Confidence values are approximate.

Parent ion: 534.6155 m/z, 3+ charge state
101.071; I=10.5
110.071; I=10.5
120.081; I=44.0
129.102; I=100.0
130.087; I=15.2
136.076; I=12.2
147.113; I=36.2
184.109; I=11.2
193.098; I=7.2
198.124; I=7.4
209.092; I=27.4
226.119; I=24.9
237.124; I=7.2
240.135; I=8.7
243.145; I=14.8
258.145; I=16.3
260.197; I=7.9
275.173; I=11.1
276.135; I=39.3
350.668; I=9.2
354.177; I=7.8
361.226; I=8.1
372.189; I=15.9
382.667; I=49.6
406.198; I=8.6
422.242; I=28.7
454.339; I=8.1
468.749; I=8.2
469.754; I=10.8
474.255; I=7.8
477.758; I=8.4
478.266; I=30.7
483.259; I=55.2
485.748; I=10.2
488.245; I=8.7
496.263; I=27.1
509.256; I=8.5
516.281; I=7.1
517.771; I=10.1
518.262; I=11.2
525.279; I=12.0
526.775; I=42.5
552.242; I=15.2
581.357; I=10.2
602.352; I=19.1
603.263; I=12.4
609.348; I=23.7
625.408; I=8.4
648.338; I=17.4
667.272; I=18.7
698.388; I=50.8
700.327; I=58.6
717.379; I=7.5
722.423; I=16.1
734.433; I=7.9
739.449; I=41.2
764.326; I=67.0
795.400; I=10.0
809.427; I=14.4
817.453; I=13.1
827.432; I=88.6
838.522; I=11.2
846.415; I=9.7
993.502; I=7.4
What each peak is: [(552.24, "y4"), (667.27, "y5 +D"), (764.33, "y6 +P"), (382.67, "y6 2+"), (454.34, "b4"), (625.41, "b6 +NG"), (739.45, "b7 +N"), (838.52, "b8 +V"), (488.25, "y4-CH4SO"), (700.33, "y6-CH4SO"), (350.67, "y6-CH4SO 2+"), (722.42, "b7-NH3"), (361.23, "b7-H2O 2+")]
Best candidate: KILVNGNVPDTEM(ox)R 90%
PTMs: oxidation on M13
Backbone bonds with an ion: 6 of 13
Species: Methanococcus maripaludis
Measured neutral mass: 1600.825 Da

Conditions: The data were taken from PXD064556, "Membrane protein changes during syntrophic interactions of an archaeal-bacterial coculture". Species in the dataset: Nitratidesulfovibrio vulgaris str. Hildenborough and Methanococcus maripaludis S2. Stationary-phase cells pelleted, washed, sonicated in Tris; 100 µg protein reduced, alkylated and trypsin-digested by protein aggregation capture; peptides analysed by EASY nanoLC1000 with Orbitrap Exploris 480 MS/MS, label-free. Recorded for this sample: treatment: monoculture; material: whole cells; medium: CCMA medium, anaerobic, 37 °C; time: stationary phase. The proteins were cleaved with trypsin. Peptides were fragmented with HCD and the spectra were recorded on Orbitrap Exploris 480.